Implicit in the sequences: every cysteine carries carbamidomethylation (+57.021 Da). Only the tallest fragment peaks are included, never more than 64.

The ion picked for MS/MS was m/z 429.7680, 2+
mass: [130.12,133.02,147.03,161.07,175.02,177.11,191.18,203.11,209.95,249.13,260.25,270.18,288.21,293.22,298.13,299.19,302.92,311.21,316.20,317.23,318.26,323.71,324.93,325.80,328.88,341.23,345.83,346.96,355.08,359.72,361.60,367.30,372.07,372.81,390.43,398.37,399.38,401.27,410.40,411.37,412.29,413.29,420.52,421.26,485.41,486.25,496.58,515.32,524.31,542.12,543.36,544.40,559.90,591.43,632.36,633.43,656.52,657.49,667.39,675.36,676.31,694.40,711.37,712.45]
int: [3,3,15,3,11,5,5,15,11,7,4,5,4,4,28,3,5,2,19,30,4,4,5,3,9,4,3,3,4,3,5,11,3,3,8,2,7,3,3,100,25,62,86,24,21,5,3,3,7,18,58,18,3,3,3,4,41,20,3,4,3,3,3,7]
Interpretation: DSLILGLK
Confidence: secure
Alternatives: none close
Formula: C39H71N9O12
Monoisotopic mass: 857.5222 Da
Precursor mass error: -0.9 ppm
Explained intensity: 56%
Bonds covered: 5 of 7
From protein: Uncharacterized protein (CHLRE_06g280050v5, A0A2K3DPK1)
Location: 723-730
Precursor neutral mass: 857.521 Da
Matched peaks: 130.12: y1-NH3, 147.03: y1, 175.02: a2, 203.11: b2, 260.25: y2, 288.21: a3, 298.13: b3-H2O, 316.20: b3, 317.23: y3, 328.88: y6²⁺, 401.27: a4, 413.29: y4-NH3, 420.52: p-H2O²⁺, 524.31: b5-H2O, 543.36: y5, 544.40: y5 13C, 656.52: y6, 657.49: y6 13C, 694.40: b7-H2O, 712.45: b7

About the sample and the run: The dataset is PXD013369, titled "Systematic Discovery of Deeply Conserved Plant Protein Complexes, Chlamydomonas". Taxon: Chlamydomonas reinhardtii. Protease for the digest: trypsin. Fragments were measured at unit resolution, so match them within 0.5 m/z.